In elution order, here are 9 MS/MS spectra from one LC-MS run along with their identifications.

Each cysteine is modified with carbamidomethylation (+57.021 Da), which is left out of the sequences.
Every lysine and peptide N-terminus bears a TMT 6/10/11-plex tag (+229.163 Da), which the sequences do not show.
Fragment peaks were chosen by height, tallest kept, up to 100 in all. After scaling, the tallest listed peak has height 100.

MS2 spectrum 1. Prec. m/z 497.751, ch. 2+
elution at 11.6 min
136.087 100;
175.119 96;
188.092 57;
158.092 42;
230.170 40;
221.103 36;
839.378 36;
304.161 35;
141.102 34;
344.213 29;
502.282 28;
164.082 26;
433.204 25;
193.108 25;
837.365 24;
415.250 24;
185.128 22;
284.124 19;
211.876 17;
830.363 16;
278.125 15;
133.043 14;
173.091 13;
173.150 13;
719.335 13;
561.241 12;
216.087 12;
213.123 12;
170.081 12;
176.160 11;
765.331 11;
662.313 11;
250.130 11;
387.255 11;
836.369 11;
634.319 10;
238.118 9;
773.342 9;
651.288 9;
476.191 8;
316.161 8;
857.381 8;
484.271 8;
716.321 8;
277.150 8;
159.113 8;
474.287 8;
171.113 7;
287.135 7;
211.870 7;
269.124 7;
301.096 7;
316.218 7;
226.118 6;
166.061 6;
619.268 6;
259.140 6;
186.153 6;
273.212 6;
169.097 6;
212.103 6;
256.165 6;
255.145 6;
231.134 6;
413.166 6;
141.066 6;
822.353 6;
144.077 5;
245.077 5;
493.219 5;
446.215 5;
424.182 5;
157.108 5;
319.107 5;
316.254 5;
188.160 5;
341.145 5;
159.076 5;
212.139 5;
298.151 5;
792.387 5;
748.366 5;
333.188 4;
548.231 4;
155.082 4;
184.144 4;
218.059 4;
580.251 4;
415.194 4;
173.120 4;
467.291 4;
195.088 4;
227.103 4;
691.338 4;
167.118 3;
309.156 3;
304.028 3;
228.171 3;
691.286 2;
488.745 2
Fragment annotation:
175.12: y1
158.09: y1-NH3
230.17: whole tag
344.21: b1
502.28: b3
415.25: b2
133.04: immonium C(cam)
719.34: b5
662.31: b4
387.26: a2
634.32: a4
651.29: y6
476.19: y4-NH3
316.16: y3-NH3
484.27: b3-H2O
474.29: a3
301.10: int. ASC-H2O
316.22: a1
259.14: y2-NH3
493.22: y4
157.11: y1-H2O
319.11: int. ASC
333.19: y3
580.25: y5
691.34: a5
488.75: precursor-H2O(2+)
Putative IDs: {"NASCGTR": "very strong, 99%"}
Cleavages seen: 6 of 6; Protein: Protein transport protein Sec61 subunit beta (Sec61b, Q9CQS8)

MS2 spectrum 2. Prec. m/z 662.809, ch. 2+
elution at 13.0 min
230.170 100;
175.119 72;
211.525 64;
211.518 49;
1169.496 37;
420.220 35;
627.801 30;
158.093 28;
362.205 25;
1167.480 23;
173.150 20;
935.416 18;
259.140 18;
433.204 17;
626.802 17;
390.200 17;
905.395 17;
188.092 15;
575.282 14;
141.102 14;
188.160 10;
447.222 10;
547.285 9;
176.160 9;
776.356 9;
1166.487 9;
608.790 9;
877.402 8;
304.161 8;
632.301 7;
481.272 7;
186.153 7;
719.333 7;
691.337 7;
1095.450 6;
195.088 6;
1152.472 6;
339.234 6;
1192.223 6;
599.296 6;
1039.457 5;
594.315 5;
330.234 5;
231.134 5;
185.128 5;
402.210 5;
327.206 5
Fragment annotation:
230.17: whole tag
175.12: y1
420.22: y4
158.09: y1-NH3
362.21: a1
935.42: y10
259.14: y2-NH3
390.20: b1
905.40: b7
575.28: b3
447.22: b2
547.29: a3
776.36: b6
877.40: a7
632.30: b4
719.33: b5
691.34: a5
402.21: y4-H2O
Putative IDs: {"CGQGSGEGSTR": "very strong, 99%"}
Cleavages seen: 8 of 10; Protein: 182 kDa tankyrase-1-binding protein (Tnks1bp1, P58871)

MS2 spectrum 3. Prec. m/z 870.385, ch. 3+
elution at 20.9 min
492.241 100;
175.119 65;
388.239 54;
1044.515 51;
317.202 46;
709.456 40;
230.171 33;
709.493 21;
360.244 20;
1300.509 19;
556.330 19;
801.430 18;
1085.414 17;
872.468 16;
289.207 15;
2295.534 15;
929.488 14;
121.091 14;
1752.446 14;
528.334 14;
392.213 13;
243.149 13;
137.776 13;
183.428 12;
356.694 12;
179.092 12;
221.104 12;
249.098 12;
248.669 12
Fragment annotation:
492.24: y4
175.12: y1
388.24: b2
1044.52: b10
317.20: b1
230.17: whole tag
360.24: a2
1300.51: y12
556.33: b4
801.43: b7
1085.41: y10
872.47: b8
289.21: a1
929.49: b9
528.33: a4
Putative IDs: {"SAPASSAAGDQHSQGSCSSDSTER": "strong, 90%"}
Cleavages seen: 11 of 23; Protein: YY1-associated factor 2 (Yaf2, Q99LW6)

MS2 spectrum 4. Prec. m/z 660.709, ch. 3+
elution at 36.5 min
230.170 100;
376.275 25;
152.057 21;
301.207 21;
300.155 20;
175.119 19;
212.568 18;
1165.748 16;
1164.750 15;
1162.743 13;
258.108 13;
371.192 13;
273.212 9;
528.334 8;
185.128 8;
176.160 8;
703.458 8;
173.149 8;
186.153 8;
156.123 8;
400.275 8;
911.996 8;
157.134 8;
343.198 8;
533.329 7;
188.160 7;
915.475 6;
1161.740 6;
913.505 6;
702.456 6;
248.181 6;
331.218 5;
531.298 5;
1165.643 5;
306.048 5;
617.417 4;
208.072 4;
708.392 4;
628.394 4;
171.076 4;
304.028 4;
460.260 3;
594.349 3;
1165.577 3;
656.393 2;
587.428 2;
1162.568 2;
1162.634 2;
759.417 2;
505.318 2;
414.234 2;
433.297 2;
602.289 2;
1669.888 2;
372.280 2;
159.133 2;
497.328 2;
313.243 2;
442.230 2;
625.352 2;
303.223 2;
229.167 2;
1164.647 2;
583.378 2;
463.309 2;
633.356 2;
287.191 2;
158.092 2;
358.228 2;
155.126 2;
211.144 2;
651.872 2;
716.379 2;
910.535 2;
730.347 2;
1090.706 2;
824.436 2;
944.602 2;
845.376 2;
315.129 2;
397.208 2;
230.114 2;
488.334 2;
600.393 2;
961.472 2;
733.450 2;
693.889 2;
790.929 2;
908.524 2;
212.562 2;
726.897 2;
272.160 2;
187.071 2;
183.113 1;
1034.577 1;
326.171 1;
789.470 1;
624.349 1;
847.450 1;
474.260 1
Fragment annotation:
230.17: whole tag
376.28: y1
301.21: b1
273.21: a1
528.33: b3
400.28: b2
533.33: y5(2+)
915.48: b7
708.39: y4
628.39: a4
594.35: y3
656.39: b4
759.42: b10(2+)
372.28: a2
463.31: y2
693.89: b9(2+)
790.93: y10(2+)
726.90: y9(2+)
Putative IDs: {"AVQQSGDKNMSK": "very strong, 99%"}
Cleavages seen: 9 of 11; Protein: UPF0729 protein C18orf32 homolog (Q91WE4)

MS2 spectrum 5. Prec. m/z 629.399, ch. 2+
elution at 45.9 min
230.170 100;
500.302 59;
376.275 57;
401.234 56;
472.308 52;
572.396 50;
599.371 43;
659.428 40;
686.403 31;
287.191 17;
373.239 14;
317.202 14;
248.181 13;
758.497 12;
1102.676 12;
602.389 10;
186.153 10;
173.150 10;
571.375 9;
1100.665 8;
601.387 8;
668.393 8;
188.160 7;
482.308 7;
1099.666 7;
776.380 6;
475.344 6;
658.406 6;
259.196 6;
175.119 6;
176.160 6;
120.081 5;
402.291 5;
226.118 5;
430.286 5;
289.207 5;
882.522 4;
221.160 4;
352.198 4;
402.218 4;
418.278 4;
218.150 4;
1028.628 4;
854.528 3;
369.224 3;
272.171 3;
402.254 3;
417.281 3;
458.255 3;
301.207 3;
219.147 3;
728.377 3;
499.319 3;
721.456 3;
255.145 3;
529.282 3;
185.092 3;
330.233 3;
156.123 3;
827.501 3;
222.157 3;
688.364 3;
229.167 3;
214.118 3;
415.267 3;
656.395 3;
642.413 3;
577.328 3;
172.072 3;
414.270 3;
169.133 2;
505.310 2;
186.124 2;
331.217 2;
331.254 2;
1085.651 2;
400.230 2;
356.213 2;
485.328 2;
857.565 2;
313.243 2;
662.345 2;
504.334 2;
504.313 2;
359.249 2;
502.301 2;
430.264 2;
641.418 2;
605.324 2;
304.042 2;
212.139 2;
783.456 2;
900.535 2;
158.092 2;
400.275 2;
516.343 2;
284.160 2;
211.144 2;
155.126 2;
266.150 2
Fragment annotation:
230.17: whole tag
500.30: b3
376.28: y1
401.23: b2
472.31: a3
572.40: y3
599.37: b4
659.43: y4
686.40: b5
287.19: b1
373.24: a2
758.50: y5
571.38: a4
668.39: b5-H2O
475.34: y2
658.41: a5
259.20: a1
882.52: b7
854.53: a7
185.09: int. SP
214.12: int. NV
186.12: int. NV-CO
857.57: y6
359.25: y1-NH3
641.42: y4-H2O
783.46: b6
284.16: int. VSP
266.15: int. VSP-H2O
Putative IDs: {"GNVVSPVK": "very strong, 99%"}
Cleavages seen: 7 of 7; Protein: Pro-cathepsin H (Ctsh, P49935)

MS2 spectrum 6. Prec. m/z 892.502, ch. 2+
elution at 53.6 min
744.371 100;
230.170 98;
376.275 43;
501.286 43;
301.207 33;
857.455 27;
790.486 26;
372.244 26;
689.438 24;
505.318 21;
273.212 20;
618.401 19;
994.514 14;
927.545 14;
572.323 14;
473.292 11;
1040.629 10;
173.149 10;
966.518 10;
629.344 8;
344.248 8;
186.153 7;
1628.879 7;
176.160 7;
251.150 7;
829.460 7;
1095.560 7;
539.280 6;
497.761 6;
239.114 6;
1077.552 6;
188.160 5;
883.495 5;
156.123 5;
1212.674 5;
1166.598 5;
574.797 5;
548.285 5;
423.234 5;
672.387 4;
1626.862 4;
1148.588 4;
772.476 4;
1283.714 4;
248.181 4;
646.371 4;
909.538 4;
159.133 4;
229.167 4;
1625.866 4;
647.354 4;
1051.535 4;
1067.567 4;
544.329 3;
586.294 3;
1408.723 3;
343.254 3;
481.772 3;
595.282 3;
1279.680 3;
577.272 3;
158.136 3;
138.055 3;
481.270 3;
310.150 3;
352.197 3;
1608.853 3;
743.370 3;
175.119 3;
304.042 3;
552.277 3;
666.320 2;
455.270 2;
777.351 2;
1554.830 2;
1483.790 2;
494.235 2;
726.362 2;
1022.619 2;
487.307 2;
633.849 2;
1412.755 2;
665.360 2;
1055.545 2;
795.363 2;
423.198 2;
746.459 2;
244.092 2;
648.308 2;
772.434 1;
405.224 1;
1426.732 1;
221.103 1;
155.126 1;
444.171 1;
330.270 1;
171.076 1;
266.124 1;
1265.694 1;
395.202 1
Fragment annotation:
744.37: b6
230.17: whole tag
376.28: y1
501.29: b3
301.21: b1
857.46: b7
790.49: y5
372.24: b2
689.44: y4
505.32: y2
273.21: a1
618.40: y3
994.51: b8
927.55: y6
572.32: b4
473.29: a3
1040.63: y7
966.52: a8
629.34: b5
344.25: a2
251.15: int. LH
829.46: a7
1095.56: b9
539.28: b9-H2O(2+)
497.76: b8(2+)
239.11: int. HT
1077.55: b9-H2O
883.50: precursor-H2O(2+)
1212.67: y9
1166.60: b10
574.80: b10-H2O(2+)
548.29: b9(2+)
423.23: int. LHTA
1148.59: b10-H2O
772.48: y5-H2O
1283.71: y10
909.54: y6-H2O
1067.57: a9
544.33: a4
1408.72: b12
1279.68: b11
310.15: int. HTA
352.20: int. LHT
455.27: y6-H2O(2+)
1483.79: y12
726.36: b6-H2O
1022.62: y7-H2O
487.31: y2-H2O
633.85: y10-NH3(2+)
1412.76: y11
423.20: int. GDLH
244.09: int. AGD
221.10: int. HT-H2O
1265.69: y10-H2O
Putative IDs: {"AAEAGDLHTALEK": "very strong, 99%"}
Cleavages seen: 12 of 12; Protein: Tetratricopeptide repeat protein 36 (Ttc36, Q8VBW8)

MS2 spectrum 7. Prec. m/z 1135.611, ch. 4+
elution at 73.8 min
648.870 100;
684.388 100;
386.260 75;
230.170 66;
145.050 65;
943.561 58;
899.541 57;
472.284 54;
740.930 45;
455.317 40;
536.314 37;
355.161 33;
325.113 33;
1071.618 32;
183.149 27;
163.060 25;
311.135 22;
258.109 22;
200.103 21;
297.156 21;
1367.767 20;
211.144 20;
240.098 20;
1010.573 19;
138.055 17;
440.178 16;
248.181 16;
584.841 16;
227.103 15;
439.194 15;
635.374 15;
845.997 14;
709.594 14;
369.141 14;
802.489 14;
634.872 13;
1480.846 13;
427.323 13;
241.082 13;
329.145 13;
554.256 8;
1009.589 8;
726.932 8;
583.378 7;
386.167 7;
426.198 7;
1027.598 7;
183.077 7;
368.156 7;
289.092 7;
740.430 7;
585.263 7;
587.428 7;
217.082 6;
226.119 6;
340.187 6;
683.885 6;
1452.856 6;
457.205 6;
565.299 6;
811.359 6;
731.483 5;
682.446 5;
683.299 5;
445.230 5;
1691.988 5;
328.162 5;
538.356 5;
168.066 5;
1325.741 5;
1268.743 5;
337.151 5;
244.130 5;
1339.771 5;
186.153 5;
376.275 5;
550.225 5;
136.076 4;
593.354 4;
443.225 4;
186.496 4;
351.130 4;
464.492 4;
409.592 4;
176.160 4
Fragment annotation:
648.87: b8(2+)
684.39: b9(2+)
230.17: whole tag
943.56: b5
899.54: y6
472.28: b5(2+)
740.93: b10(2+)
455.32: int. PK
536.31: b6(2+)
355.16: int. PEQ
1071.62: b6
183.15: int. LP-CO
311.14: int. EQA-H2O
258.11: int. EQ
200.10: int. QA
297.16: int. PQA
1367.77: b9
211.14: int. LP
240.10: int. EQ-H2O
1010.57: y7-NH3
584.84: b7(2+)
227.10: int. PE
846.00: b12(2+)
802.49: y5
1480.85: b10
427.32: int. PK-CO
329.15: int. EQA
554.26: int. PEQAQ
1009.59: y7-H2O
583.38: int. QPK
386.17: int. QEQ
426.20: int. PEQA
1027.60: y7
368.16: int. QEQ-H2O
587.43: b1
217.08: y2-H2O
226.12: int. QP
340.19: int. LPE
1452.86: a10
457.21: int. EQAQ
565.30: int. PLPEQ
731.48: b3
682.45: int. VQPK
683.30: int. PEQAQE
445.23: y4
328.16: int. QAQ
337.15: int. PEQ-H2O
1339.77: a9
Putative IDs: {"KGSPDQPQALPLPEQAQEQAQEQAQEQVQPKPLES": "strong, 90%"}
Cleavages seen: 13 of 34; Protein: Apolipoprotein A-IV (Apoa4, P06728)

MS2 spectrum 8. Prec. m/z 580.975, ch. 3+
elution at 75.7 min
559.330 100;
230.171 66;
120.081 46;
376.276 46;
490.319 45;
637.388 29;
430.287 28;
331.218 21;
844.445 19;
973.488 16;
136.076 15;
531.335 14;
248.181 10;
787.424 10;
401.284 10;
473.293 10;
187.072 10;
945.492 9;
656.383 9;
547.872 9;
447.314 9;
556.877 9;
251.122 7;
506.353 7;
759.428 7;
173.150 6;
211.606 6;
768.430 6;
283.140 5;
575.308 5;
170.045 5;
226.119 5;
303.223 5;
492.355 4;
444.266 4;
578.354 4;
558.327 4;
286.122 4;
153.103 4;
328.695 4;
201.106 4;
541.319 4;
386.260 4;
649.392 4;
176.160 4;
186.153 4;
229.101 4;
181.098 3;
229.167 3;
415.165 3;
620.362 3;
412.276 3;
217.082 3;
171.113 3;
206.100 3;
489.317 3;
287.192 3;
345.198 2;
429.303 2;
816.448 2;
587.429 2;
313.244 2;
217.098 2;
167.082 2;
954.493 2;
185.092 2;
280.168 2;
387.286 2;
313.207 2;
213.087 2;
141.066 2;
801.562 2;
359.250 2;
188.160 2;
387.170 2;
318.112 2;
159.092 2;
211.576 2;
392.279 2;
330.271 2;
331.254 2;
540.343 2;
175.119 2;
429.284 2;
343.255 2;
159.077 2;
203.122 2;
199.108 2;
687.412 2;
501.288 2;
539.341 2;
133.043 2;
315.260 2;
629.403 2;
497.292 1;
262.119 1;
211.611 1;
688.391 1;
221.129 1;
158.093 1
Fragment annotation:
559.33: b3
230.17: whole tag
120.08: immonium F
376.28: y1
490.32: y2
637.39: y3
430.29: b2
331.22: b1
844.45: b6
973.49: b7
531.34: a3
787.42: b5
473.29: y2-NH3
187.07: int. GE
945.49: a7
656.38: b4
759.43: a5
768.43: y4
303.22: a1
286.12: int. PMG
201.11: int. PM-CO
541.32: b3-H2O
229.10: int. PM
415.17: int. EPMG
620.36: y3-NH3
412.28: b2-H2O
816.45: a6
954.49: y6
359.25: y1-NH3
318.11: int. MGE
159.08: int. GE-CO
262.12: int. FN
Putative IDs: {"TVEPMGEMFNK": "very strong, 99%"}
Cleavages seen: 10 of 10; Protein: Apolipoprotein A-IV (Apoa4, P06728)

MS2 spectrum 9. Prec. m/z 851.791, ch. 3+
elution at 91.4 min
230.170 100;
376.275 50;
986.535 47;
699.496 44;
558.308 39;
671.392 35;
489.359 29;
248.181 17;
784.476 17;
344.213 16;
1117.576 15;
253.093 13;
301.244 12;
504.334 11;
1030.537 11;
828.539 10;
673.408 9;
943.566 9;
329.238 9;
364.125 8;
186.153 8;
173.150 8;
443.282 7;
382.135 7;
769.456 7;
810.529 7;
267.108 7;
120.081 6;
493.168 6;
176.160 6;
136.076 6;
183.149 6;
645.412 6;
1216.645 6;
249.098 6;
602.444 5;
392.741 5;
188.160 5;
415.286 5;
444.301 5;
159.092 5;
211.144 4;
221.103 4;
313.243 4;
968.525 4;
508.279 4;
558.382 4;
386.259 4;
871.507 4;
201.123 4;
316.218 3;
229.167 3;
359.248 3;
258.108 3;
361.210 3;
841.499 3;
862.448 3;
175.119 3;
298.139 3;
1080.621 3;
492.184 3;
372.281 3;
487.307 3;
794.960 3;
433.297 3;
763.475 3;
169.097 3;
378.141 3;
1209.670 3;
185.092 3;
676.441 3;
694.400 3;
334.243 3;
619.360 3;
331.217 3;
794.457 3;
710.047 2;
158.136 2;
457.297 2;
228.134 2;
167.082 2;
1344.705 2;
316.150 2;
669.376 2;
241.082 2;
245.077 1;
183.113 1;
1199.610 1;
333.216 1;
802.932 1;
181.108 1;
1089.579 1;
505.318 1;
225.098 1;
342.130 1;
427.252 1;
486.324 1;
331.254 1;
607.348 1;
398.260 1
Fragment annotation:
230.17: whole tag
376.28: y1
986.54: b7
699.50: y4
558.31: b3
671.39: b4
489.36: y2
784.48: b5
344.21: b1
1117.58: b8
253.09: int. HD
828.54: y5
943.57: y6
364.13: int. EHD-H2O
443.28: b2
382.14: int. EHD
810.53: y5-H2O
267.11: int. EH
183.15: int. PI-CO
1216.65: b9
249.10: int. EH-H2O
602.44: y3
415.29: a2
211.14: int. PI
968.53: b7-H2O
871.51: b6
201.12: int. LS
316.22: a1
359.25: y1-NH3
258.11: int. QE
298.14: int. LSD-H2O
1080.62: y7
1209.67: y8
228.13: int. VQ
1344.71: b10
316.15: int. LSD
245.08: int. DE
183.11: int. LS-H2O
1199.61: b9-NH3
1089.58: a8
225.10: int. HD-CO
342.13: int. DEP
Putative IDs: {"NVDLLSDMVQEHDEPILK": "very strong, 99%"}
Cleavages seen: 17 of 17; Protein: Nucleosome assembly protein 1-like 1 (Nap1l1, P28656)

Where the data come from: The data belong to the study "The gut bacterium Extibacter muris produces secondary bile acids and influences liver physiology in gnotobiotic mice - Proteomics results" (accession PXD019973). Source organism: Mus musculus. Experimental condition: material: liver. Cleavage enzyme: trypsin. The data come from Q Exactive HF.